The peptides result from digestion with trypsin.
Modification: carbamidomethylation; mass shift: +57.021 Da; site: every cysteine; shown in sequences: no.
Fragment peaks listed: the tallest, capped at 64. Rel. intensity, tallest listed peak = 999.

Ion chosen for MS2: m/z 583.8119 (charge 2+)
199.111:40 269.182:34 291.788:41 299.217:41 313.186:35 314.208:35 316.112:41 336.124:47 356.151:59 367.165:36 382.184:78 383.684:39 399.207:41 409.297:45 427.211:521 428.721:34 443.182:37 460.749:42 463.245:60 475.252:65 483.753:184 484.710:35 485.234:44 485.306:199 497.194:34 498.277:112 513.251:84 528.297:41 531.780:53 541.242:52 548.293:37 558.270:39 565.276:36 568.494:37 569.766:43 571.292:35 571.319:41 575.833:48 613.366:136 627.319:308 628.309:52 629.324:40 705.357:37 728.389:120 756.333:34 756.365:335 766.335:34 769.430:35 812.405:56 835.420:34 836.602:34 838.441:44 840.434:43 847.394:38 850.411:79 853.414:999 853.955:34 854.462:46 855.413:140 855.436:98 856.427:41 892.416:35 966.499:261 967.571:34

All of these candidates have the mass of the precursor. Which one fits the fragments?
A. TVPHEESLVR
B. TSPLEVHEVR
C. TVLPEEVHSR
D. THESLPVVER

Choice C, TVLPEEVHSR. b and y ions matched to peaks: 2 for A, 0 for B, 9 for C and 0 for D.

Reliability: very high, 99%
Peak annotations: 314.208 b3; 382.184 y3-NH3; 399.207 y3; 427.211 y7++; 483.753 y8++; 498.277 y4; 627.319 y5; 756.365 y6; 853.414 y7; 966.499 y8